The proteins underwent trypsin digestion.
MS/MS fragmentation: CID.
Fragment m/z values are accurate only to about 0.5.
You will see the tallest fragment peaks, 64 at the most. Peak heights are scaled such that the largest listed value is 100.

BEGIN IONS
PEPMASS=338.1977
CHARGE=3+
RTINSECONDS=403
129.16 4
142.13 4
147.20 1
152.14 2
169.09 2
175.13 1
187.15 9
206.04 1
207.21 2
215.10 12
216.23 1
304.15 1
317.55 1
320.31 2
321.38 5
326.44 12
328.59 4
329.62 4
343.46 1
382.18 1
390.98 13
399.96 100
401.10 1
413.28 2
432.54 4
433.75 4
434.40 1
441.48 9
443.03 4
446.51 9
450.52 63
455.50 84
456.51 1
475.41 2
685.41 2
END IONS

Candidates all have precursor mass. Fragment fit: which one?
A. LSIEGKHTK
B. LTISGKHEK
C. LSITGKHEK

B, that is, LTISGKHEK. Count of matched b and y ions: 4 for A, 10 for B and 5 for C.

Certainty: strong, 95%
Assigned peaks: 413.28 -> y3 | 207.21 -> y3(2+) | 685.41 -> y6 | 399.96 -> y7(2+) | 450.52 -> y8(2+) | 215.10 -> b2 | 129.16 -> y1-H2O | 390.98 -> y7-H2O(2+) | 441.48 -> y8-H2O(2+) | 187.15 -> a2